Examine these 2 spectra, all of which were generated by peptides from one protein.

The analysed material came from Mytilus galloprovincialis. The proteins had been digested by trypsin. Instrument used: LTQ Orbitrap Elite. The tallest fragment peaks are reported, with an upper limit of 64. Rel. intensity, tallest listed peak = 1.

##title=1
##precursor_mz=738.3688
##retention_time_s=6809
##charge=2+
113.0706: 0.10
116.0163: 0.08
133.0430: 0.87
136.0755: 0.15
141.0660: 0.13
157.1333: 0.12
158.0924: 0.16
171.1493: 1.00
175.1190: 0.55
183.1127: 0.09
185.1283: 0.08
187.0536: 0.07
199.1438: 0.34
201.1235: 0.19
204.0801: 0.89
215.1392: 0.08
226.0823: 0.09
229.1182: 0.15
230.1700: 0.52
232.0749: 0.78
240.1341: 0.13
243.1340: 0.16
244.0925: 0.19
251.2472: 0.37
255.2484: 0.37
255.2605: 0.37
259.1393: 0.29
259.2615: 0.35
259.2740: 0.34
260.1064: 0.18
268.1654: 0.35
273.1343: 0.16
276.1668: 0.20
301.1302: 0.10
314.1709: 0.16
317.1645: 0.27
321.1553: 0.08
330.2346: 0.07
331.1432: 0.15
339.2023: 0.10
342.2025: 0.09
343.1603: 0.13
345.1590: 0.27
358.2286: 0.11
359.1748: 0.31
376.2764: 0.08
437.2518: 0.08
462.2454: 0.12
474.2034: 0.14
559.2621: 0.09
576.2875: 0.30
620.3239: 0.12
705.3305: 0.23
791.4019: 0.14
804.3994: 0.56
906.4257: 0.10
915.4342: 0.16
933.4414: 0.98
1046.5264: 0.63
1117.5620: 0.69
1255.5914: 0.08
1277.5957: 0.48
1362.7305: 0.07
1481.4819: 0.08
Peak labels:
ion	m/z
imm. C(cam)	133.0430
int AI-CO	157.1333
y1-NH3	158.0924
a2	171.1493
y1	175.1190
int AI	185.1283
b2	199.1438
int EV-CO	201.1235
int C(cam)A-CO	204.0801
int IE-CO	215.1392
int EN-H2O	226.0823
int EV	229.1182
int C(cam)A	232.0749
int IE	243.1340
int EN	244.0925
y2-NH3	259.1393
int VC(cam)	260.1064
int NW-CO	273.1343
y2	276.1668
int NW	301.1302
int AIE	314.1709
int VC(cam)A	331.1432
int IEV	342.2025
int VEN	343.1603
int C(cam)AI	345.1590
b3	359.1748
y3	462.2454
int C(cam)AIE	474.2034
y4-NH3	559.2621
y4	576.2875
y5	705.3305
y6	804.3994
y7-H2O	915.4342
y7	933.4414
y8	1046.5264
y9	1117.5620
y10	1277.5957
Possible peptides:
#1 VVC(cam)AIEVENWTR - 99%

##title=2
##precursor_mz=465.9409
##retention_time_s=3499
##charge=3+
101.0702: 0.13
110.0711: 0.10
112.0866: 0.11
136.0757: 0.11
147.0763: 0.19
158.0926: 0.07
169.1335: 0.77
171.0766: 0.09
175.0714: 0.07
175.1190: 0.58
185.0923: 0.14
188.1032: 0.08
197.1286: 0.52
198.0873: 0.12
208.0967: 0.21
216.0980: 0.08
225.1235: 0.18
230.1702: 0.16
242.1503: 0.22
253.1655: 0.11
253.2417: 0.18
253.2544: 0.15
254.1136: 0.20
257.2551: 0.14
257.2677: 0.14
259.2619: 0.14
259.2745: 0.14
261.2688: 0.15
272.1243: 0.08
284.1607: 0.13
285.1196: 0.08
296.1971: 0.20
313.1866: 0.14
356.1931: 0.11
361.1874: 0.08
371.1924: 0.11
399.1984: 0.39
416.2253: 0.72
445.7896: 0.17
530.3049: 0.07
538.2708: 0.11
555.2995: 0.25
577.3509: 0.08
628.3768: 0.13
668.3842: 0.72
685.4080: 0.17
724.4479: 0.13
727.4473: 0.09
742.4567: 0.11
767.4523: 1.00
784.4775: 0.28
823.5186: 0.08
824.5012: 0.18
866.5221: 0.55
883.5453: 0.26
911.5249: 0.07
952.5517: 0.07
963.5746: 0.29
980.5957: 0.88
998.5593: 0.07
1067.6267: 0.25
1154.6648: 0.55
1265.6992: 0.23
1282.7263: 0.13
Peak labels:
ion	m/z
imm. Q	101.0702
imm. R-NH3	112.0866
int SS-CO	147.0763
y1-NH3	158.0926
int PV-CO	169.1335
int SS	175.0714
y1	175.1190
int SP	185.0923
int QS-CO	188.1032
int PV	197.1286
int QS-H2O	198.0873
int QS	216.0980
b2-NH3	225.1235
b2	242.1503
int SSP-H2O	254.1136
int SSP	272.1243
int SPV	284.1607
int PVV	296.1971
int SSPV	371.1924
y4-NH3	399.1984
y4	416.2253
y5-NH3	555.2995
y6-NH3	668.3842
y6	685.4080
y7-NH3	767.4523
y7	784.4775
b8	824.5012
y8-NH3	866.5221
y8	883.5453
b9-NH3	963.5746
b9	980.5957
y10	1067.6267
y11	1154.6648
y12-NH3	1265.6992
y12	1282.7263
Possible peptides:
#1 LQSSPVVIRPGSR - 99%

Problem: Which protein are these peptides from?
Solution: Uncharacterized protein (MGAL_10B016888, A0A8B6EW25).

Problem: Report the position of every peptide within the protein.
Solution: VVCAIEVENWTR (56-67), LQSSPVVIRPGSR (82-94).

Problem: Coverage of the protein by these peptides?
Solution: Coverage 11% (25/238 residues).